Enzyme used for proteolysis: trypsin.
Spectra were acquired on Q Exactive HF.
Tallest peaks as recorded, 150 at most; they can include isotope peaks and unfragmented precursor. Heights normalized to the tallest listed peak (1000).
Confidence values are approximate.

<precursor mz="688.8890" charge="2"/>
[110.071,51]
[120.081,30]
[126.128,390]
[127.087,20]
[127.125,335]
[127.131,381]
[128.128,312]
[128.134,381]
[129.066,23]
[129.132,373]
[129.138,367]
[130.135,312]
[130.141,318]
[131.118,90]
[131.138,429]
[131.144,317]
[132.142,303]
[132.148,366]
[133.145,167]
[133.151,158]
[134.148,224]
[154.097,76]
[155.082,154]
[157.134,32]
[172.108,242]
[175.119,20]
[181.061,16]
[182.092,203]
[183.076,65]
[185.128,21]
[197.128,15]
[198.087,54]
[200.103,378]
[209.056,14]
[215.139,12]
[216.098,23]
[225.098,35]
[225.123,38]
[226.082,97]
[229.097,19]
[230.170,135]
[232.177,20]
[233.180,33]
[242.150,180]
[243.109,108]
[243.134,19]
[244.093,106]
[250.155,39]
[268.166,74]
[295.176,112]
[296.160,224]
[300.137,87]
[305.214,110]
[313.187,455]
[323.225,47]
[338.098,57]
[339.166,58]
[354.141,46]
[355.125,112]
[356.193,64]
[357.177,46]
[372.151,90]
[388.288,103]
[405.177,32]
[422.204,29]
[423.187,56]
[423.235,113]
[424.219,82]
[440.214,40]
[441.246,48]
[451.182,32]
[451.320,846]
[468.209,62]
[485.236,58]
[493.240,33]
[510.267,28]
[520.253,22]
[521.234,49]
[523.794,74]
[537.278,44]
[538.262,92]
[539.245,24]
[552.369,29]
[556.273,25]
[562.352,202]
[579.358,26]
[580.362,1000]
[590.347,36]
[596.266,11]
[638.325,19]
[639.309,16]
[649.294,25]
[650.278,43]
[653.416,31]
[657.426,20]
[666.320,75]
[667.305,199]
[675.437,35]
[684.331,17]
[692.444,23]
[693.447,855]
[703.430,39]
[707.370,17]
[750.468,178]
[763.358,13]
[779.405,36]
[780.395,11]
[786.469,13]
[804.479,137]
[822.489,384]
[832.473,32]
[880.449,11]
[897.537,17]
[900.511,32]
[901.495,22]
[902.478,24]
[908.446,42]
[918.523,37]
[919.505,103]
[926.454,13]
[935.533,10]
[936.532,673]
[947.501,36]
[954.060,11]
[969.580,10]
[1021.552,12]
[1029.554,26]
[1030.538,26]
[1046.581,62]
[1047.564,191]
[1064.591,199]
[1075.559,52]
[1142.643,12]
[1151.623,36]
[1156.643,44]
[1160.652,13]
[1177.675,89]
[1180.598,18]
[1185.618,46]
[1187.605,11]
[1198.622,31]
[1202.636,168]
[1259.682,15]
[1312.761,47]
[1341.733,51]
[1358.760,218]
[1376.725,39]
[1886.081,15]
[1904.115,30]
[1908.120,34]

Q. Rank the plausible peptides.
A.
1. QALQNELEK(tmtpro) [very high, 99%]

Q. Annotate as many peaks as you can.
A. y1 (451.320), y2 (580.362), y3 (693.447), y4 (822.489), y5 (936.532), y6 (1064.591), y7 (1177.675), b2 (200.103), b3 (313.187), b4 (441.246), b6 (684.331), b8 (926.454), y2-H2O (562.352), y3-H2O (675.437), y4-H2O (804.479), y5-H2O (918.523), y5-NH3 (919.505), y6-H2O (1046.581), y6-NH3 (1047.564), y6-H2O^2 (523.794), y7-NH3 (1160.652), b2-H2O (182.092), b2-NH3 (183.076), b3-H2O (295.176), b3-NH3 (296.160), b4-H2O (423.235), b4-NH3 (424.219), b5-H2O (537.278), b5-NH3 (538.262), b6-H2O (666.320), b6-NH3 (667.305), b7-H2O (779.405), b7-NH3 (780.395), b8-H2O (908.446), a2 (172.108), AL-CO internal (157.134), AL internal (185.128), EL-CO internal (215.139), NE-CO internal (216.098), EL-H2O internal (225.123), NE-H2O internal (226.082), LQ internal (242.150), QN internal (243.109), EL internal (243.134), NE internal (244.093), NEL-H2O internal (339.166), QNE-H2O internal (354.141), LQN internal (356.193), NEL internal (357.177), QNE internal (372.151), LQNE internal (485.236), intact tag (305.214), reporter (126.128), reporter (127.125), reporter (127.131), reporter (128.128), reporter (128.134), reporter (129.132), reporter (129.138), reporter (130.135), reporter (130.141), reporter (131.138), reporter (131.144), reporter (132.142), reporter (132.148), reporter (133.145), reporter (133.151), reporter (134.148)